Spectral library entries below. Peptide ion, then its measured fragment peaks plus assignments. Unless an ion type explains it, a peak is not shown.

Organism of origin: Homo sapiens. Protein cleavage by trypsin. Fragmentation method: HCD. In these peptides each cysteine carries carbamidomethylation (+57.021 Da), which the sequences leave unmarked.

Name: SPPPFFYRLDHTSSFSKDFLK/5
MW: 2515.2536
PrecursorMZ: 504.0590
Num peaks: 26
110.071 99 H immonium
120.081 337 F immonium
129.102 350 y1-H2O
130.086 209 y1-NH3
147.113 270 y1
157.097 999 a2
185.092 303 b2
260.197 76 y2
264.135 57 b3-H2O
282.144 36 b3
407.265 196 y3
442.747 35 y7^2+
522.293 144 y4
529.778 67 y9^2+
615.315 31 y15^3+
648.832 76 y11^2+
650.389 89 y5
664.336 89 y16^3+
711.357 31 int(PFFYR)
713.362 122 y17^3+
737.423 215 y6
745.712 276 y18^3+
884.482 65 y7
971.515 128 y8
988.980 69 b17-H2O^2+
1058.549 125 y9
ID confidence: almost certain

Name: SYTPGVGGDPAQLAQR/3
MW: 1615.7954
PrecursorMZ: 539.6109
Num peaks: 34
129.104 104 int(GV-CO)
136.077 239 Y immonium
141.104 51 int(PA-CO)
155.083 228 int(PG)
157.099 153 int(GV)
169.099 51 int(PA)
175.123 192 y1
223.110 911 a2
230.080 41 int(GGD)
251.105 507 b2
254.152 192 int(PGV)
256.131 40 int(TPG)
297.160 159 int(PAQ)
303.180 130 y2
352.153 296 b3
374.218 591 y3
383.719 105 y7-NH3^2+
392.231 472 y7^2+
483.224 814 int(PGVGGD)
487.304 759 y4
587.289 107 b6-H2O
598.333 163 y5-NH3
615.364 752 y5
624.827 40 y13-NH3^2+
633.337 429 y13^2+
683.867 56 y14^2+
686.398 288 y6
783.454 999 y7
816.362 174 b9-H2O
898.474 42 y8
955.514 36 y9
1012.532 262 y10
1111.592 34 y11
1168.624 108 y12
ID confidence: almost certain

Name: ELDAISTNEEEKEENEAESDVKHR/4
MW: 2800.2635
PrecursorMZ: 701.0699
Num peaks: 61
102.055 193 a1
157.133 107 int(AI-CO)
159.075 81 int(DA-CO)
161.091 59 int(ST-CO)
171.075 34 int(ST-H2O)
175.118 138 y1
185.127 48 int(AI)
187.070 118 int(DA)
189.086 46 int(ST)
201.086 35 int(EA)
201.122 56 int(IS)
215.138 640 a2
216.096 40 int(TN)
225.122 283 b2-H2O
229.117 42 int(LD)
243.132 131 b2
244.091 51 int(NE)
270.173 57 y4^2+
272.159 35 int(AIS)
300.153 89 int(LDA)
312.178 133 y2
340.148 530 b3-H2O
358.159 110 b3
371.201 85 y6^2+
387.186 42 int(EEK)
401.201 35 a4
411.185 512 b4-H2O
429.197 114 b4
435.724 50 y7^2+
440.269 94 y3
471.240 101 y8^2+
524.264 44 b5-H2O
539.339 122 y4
592.782 35 y10^2+
593.283 39 y10^2+ isotope
691.307 89 y17^3+
721.826 76 y12^2+
724.987 182 y18^3+
736.316 70 b13-NH3^2+
741.396 199 y6
753.998 999 y19^3+
777.361 29 y13-NH3^2+
785.868 74 y13^2+
786.366 120 y13^2+ isotope
791.696 220 y20^3+
792.027 367 y20^3+ isotope
815.374 81 y21^3+
815.706 147 y21^3+ isotope
850.394 98 y14^2+
853.714 166 y22^3+
870.440 161 y7
906.401 47 y15-NH3^2+
914.911 95 y15^2+
941.474 134 y8
970.428 32 y16-H2O^2+
979.436 59 y16^2+
1027.947 51 y17-NH3^2+
1036.457 132 y17^2+
1086.980 101 y18^2+
1121.981 60 y19-NH3^2+
1130.495 248 y19^2+
ID confidence: almost certain